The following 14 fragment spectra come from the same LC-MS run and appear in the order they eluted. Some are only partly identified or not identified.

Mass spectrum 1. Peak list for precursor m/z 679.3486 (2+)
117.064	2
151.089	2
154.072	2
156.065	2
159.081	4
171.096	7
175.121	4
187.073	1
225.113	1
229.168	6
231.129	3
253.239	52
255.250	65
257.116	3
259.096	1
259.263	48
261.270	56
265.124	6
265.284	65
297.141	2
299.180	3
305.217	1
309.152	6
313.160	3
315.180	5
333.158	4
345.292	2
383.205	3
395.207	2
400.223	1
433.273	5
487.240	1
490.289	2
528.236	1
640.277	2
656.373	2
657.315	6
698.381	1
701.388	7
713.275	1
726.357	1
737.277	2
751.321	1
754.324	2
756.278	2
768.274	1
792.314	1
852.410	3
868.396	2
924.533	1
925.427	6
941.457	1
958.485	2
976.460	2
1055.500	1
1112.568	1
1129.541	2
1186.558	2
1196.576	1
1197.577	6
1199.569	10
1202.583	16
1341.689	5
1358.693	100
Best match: (tmtpro)-QGPNPC(cam)PQR
Chance of being right: 90%
Other candidates: none in contention
Chemical formula: C50[13C]7H93N17[15N]2O17S | Monoisotopic mass: 1356.6893 Da | Precursor mass error: -4.9 ppm | Share of listed intensity explained: 8% | Backbone bonds with an ion: 5 of 8 | Precursor neutral mass: 1356.683 Da
Matched peaks:
ion	m/z
b_4	701.388
y_8	925.427
y_5	657.315
b_1	433.273
y_1	175.121
y_3-NH3	383.205
b_6	958.485
b_2	490.289
y_6-NH3	754.324
y_5-NH3	640.277
y_7	868.396
y_3	400.223
b_6-NH3	941.457

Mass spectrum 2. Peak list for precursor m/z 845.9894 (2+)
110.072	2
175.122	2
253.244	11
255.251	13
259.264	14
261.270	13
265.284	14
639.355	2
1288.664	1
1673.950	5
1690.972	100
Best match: (tmtpro)-K(tmtpro)AEDVHEVR
Chance of being right: 90%
Other candidates: none in contention
Chemical formula: C61[13C]14H125N17[15N]4O22 | Monoisotopic mass: 1689.9659 Da | Precursor mass error: -1.0 ppm | Share of listed intensity explained: 60% | Backbone bonds with an ion: 2 of 8 | Precursor neutral mass: 1689.964 Da
Matched peaks:
ion	m/z
precursor	1690.972
y_5	639.355
imm H	110.072
y_1	175.122

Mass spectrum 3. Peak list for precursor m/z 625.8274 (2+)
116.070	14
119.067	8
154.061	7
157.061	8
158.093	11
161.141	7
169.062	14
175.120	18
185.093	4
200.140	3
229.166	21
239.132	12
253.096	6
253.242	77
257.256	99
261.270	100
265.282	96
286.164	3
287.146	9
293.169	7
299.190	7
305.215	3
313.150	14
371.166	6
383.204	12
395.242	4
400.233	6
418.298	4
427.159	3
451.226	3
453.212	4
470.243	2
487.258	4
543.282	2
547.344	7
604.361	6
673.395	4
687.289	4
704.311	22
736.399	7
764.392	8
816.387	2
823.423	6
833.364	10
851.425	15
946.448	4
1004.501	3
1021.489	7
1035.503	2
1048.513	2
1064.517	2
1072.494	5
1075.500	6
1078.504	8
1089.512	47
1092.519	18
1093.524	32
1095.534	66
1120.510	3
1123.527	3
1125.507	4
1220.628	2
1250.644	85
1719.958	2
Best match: (tmtpro)-LEGC(cam)SPQR
Chance of being right: 90%
Other candidates: none in contention
Chemical formula: C45[13C]7H88N14[15N]2O17S | Monoisotopic mass: 1249.6410 Da | Precursor mass error: -0.6 ppm | Share of listed intensity explained: 23% | Backbone bonds with an ion: 6 of 7 | Precursor neutral mass: 1249.640 Da
Matched peaks:
ion	m/z
precursor	1250.644
y_6	704.311
y_1	175.120
b_5	851.425
y_3-NH3	383.204
y_1-NH3	158.093
y_7	833.364
b_4	764.392
b_2	547.344
a_4	736.399
y_3	400.233
b_3	604.361
y_4	487.258
b_1	418.298
y_6-NH3	687.289
whole tag	305.215
y_4-NH3	470.243

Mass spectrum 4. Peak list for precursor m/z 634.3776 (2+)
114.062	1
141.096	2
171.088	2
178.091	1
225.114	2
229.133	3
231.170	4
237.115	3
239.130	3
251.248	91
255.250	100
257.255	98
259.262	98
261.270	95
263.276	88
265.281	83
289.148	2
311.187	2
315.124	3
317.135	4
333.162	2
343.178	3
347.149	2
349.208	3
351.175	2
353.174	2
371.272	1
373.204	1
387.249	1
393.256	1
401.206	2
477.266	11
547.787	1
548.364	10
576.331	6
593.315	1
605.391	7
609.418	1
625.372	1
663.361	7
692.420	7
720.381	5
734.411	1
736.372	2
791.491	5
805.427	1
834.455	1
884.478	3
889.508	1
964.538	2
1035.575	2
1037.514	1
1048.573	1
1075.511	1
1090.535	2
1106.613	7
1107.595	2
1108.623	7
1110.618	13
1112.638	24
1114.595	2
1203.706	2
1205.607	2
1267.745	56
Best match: (tmtpro)-GDVSGPK(tmtpro)
Chance of being right: 90%
Other candidates: none in contention
Chemical formula: C43[13C]14H96N10[15N]4O17 | Monoisotopic mass: 1266.7429 Da | Precursor mass error: -1.8 ppm | Share of listed intensity explained: 13% | Backbone bonds with an ion: 4 of 6 | Precursor neutral mass: 1266.741 Da
Matched peaks:
ion	m/z
precursor	1267.745
b_2	477.266
y_2	548.364
y_4	692.420
b_4	663.361
y_3	605.391
b_3	576.331
y_5	791.491
b_5	720.381
y_5-H2O++	387.249
precursor-H2O++	625.372

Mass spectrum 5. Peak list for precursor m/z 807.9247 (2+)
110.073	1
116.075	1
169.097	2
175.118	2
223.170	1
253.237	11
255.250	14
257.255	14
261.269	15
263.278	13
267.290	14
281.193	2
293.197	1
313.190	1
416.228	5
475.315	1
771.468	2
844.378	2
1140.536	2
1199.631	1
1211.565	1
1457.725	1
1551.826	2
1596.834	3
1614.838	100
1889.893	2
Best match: (tmtpro)-VAPAQPSEDGPSR
Chance of being right: 90%
Other candidates: none in contention
Chemical formula: C62[13C]7H112N18[15N]2O24 | Monoisotopic mass: 1613.8334 Da | Precursor mass error: +0.9 ppm | Share of listed intensity explained: 54% | Backbone bonds with an ion: 5 of 12 | Precursor neutral mass: 1613.835 Da
Matched peaks:
ion	m/z
precursor	1614.838
y_4	416.228
y_1	175.118
b_5	771.468
y_8	844.378
y_11	1140.536
b_2	475.315
y_12	1211.565
b_9	1199.631

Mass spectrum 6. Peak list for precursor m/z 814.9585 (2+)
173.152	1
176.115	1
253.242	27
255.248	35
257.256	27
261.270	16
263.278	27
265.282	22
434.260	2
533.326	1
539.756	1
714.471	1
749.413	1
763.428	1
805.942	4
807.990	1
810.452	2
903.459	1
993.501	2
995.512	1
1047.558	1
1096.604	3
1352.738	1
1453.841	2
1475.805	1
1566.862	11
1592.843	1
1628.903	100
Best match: (tmtpro)-EVTNASSAGGK(tmtpro)
Chance of being right: 90%
Other candidates: none in contention
Chemical formula: C56[13C]14H119N15[15N]4O24 | Monoisotopic mass: 1627.9026 Da | Precursor mass error: -0.1 ppm | Share of listed intensity explained: 38% | Backbone bonds with an ion: 4 of 10 | Precursor neutral mass: 1627.902 Da
Matched peaks:
ion	m/z
precursor	1628.903
precursor-H2O++	805.942
y_9	1096.604
b_7	993.501
b_1	434.260
y_6	810.452
b_2	533.326

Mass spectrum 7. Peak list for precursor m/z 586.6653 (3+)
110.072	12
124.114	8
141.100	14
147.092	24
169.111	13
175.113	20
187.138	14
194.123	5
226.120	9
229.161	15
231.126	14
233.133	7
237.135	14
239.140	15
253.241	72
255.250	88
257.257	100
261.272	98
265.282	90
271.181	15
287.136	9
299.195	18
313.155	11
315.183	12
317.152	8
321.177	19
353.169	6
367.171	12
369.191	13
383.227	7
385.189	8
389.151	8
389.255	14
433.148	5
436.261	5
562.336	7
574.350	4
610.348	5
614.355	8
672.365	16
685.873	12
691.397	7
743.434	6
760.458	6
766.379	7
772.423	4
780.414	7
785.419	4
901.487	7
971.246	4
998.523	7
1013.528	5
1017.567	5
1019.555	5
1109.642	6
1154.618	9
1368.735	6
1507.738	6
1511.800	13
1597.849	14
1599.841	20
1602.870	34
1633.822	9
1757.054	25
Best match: (tmtpro)-ALDRPQTPADTIR
Chance of being right: 90%
Other candidates: none in contention
Chemical formula: C69[13C]7H129N21[15N]2O24 | Monoisotopic mass: 1756.9756 Da | Precursor mass error: -0.9 ppm | Share of listed intensity explained: 7% | Backbone bonds with an ion: 5 of 12 | Precursor neutral mass: 1756.974 Da
Matched peaks:
ion	m/z
y_6	672.365
y_2-NH3	271.181
y_3	389.255
y_10	1154.618
y_9	998.523
y_8	901.487
b_4-NH3	743.434
b_4	760.458

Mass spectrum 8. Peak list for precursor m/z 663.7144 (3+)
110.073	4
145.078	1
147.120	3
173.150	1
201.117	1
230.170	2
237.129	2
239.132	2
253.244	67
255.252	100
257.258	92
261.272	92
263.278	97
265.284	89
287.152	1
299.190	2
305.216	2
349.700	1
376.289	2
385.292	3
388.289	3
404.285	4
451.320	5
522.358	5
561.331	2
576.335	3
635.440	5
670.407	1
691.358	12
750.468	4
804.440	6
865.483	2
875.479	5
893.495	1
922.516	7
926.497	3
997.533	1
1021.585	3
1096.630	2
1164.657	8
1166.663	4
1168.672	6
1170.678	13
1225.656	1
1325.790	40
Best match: (tmtpro)-QQHVEAVELEAK(tmtpro)
Chance of being right: 90%
Other candidates: none in contention
Chemical formula: C75[13C]14H147N19[15N]4O27 | Monoisotopic mass: 1988.1188 Da | Precursor mass error: +1.3 ppm | Share of listed intensity explained: 4% | Backbone bonds with an ion: 7 of 11 | Precursor neutral mass: 1988.121 Da
Matched peaks:
ion	m/z
y_2	522.358
y_1	451.320
imm H	110.073
b_5	926.497
whole tag	305.216
b_2	561.331
b_6	997.533
b_8	1225.656
a_3	670.407
b_3++	349.700
Probable second peptide in the scan: (tmtpro)-VGDDIAK(tmtpro), 2+, precursor 663.40. Ions: b_3 576.335, y_3 635.440, b_4 691.358, y_4 750.468, b_5 804.440, b_6 875.479, y_6 922.516

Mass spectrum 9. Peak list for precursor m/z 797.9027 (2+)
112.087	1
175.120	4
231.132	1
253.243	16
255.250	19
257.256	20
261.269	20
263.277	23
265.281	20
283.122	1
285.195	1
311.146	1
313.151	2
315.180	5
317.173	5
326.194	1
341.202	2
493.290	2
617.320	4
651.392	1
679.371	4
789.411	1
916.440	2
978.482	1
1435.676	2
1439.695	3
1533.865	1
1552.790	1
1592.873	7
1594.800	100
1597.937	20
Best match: (tmtpro)-TSWPSDIEEAR
Chance of being right: 90%
Other candidates: none in contention
Chemical formula: C63[13C]7H108N16[15N]2O24 | Monoisotopic mass: 1593.7959 Da | Precursor mass error: -3.2 ppm | Share of listed intensity explained: 41% | Backbone bonds with an ion: 4 of 10 | Precursor neutral mass: 1593.791 Da
Matched peaks:
ion	m/z
precursor	1594.800
b_3	679.371
y_5	617.320
y_1	175.120
y_8	916.440
b_2	493.290
imm R-NH3	112.087
b_6	978.482

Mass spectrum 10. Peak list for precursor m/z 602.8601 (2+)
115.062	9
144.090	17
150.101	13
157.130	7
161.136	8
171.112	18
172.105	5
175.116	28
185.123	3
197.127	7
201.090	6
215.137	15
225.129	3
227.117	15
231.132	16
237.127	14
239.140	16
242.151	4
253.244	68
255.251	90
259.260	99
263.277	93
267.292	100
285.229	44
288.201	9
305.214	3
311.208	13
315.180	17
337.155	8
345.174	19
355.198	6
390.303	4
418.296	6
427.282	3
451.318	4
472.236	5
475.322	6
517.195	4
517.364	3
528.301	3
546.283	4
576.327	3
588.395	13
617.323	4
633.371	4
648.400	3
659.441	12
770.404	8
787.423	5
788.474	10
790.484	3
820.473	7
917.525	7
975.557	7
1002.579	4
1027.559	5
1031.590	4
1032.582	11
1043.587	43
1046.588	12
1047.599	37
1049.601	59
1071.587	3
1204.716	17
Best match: (tmtpro)-IGLAEEIR
Chance of being right: 90%
Other candidates: none in contention
Chemical formula: C47[13C]7H94N12[15N]2O16 | Monoisotopic mass: 1203.7148 Da | Precursor mass error: -7.6 ppm | Share of listed intensity explained: 12% | Backbone bonds with an ion: 7 of 7 | Precursor neutral mass: 1203.706 Da
Matched peaks:
ion	m/z
y_1	175.116
precursor	1204.716
b_3	588.395
b_4	659.441
b_5	788.474
y_2	288.201
y_7-NH3	770.404
b_6	917.525
b_1	418.296
b_2	475.322
y_7	787.423
y_5	617.323
a_1	390.303
y_4	546.283
whole tag	305.214

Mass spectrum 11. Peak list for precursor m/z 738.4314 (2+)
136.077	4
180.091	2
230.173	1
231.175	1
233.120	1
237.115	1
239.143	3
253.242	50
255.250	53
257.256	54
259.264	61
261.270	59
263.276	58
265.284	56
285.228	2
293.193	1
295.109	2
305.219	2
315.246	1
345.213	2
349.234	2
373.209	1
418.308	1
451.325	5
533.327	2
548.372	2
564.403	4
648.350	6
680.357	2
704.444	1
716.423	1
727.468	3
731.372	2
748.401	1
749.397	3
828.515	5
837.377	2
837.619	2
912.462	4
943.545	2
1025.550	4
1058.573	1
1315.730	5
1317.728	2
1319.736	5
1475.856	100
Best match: (tmtpro)-LDDTYIK(tmtpro)
Chance of being right: 90%
Other candidates: none in contention
Chemical formula: C55[13C]14H112N10[15N]4O20 | Monoisotopic mass: 1474.8528 Da | Precursor mass error: -3.1 ppm | Share of listed intensity explained: 25% | Backbone bonds with an ion: 6 of 6 | Precursor neutral mass: 1474.848 Da
Matched peaks:
ion	m/z
precursor	1475.856
b_3	648.350
y_1	451.325
y_4	828.515
imm Y	136.077
b_5	912.462
b_6	1025.550
y_2	564.403
b_4	749.397
y_3	727.468
b_2	533.327
y_5	943.545
y_6	1058.573

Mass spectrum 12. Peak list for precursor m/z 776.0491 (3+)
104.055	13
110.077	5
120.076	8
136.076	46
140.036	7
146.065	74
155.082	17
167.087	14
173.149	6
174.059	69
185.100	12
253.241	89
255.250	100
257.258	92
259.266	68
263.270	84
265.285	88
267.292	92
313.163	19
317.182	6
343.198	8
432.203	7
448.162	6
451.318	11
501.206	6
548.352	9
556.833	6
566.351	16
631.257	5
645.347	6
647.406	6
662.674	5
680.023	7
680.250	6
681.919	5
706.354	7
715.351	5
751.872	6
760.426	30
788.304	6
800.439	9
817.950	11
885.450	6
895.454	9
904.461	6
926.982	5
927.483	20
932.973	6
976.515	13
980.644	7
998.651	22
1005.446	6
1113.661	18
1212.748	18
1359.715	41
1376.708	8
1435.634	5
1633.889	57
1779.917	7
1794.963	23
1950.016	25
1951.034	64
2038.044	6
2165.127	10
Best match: (ac)-MDSPGYNC(cam)FVDK(tmtpro)DK(tmtpro)
Chance of being right: 99%
Other candidates: none in contention
Chemical formula: C89[13C]14H158N20[15N]4O32S2 | Monoisotopic mass: 2325.1267 Da | Precursor mass error: -0.5 ppm | Share of listed intensity explained: 33% | Backbone bonds with an ion: 11 of 13 | Precursor neutral mass: 2325.125 Da
Matched peaks:
ion	m/z
a_1	146.065
b_1	174.059
y_11	1951.034
y_8	1633.889
imm Y	136.076
y_7++	760.426
y_3	998.651
y_10++	927.483
y_5	1212.748
y_4	1113.661
y_2	566.351
imm M	104.055
y_1	451.318
y_9-NH3	1779.917
y_12+++	680.023
y_3-H2O	980.644
y_12	2038.044
internal-VDK(tmtpro)	647.406

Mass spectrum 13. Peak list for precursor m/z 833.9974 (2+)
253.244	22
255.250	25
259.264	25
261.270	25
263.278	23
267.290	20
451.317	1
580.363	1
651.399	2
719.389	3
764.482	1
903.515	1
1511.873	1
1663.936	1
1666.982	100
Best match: (tmtpro)-LEGDLALAEK(tmtpro)
Chance of being right: 90%
Other candidates: none in contention
Chemical formula: C62[13C]14H129N13[15N]4O23 | Monoisotopic mass: 1665.9798 Da | Precursor mass error: +0.2 ppm | Share of listed intensity explained: 44% | Backbone bonds with an ion: 5 of 9 | Precursor neutral mass: 1665.980 Da
Matched peaks:
ion	m/z
precursor	1666.982
b_4	719.389
y_3	651.399
b_6	903.515
y_1	451.317
y_4	764.482
y_2	580.363

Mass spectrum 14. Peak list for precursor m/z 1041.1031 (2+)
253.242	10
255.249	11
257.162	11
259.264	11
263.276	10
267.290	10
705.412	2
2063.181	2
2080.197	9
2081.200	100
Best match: (tmtpro)-DATLPLETEGSLVK(tmtpro)
Chance of being right: 60%
Other candidates: none in contention
Precursor neutral mass: 2080.192 Da
Matched peaks:
ion	m/z
precursor	2081.200
b_4	705.412

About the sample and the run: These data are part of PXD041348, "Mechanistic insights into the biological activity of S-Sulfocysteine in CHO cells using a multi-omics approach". Sample: Cricetulus griseus. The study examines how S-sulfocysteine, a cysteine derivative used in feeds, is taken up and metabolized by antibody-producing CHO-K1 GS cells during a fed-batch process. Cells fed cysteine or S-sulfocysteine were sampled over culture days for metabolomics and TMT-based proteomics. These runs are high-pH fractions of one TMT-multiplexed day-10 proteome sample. Cell pellets lysed in RIPA, reduced/alkylated, on-bead trypsin digestion (KingFisher), TMTpro 16plex labeling, mixed, high-pH reversed-phase fractionation; nanoLC on Aurora C18 column with timsTOF Pro in DDA-PASEF positive mode. Cleavage enzyme: trypsin. Tandem mass spectra were obtained on timsTOF Pro.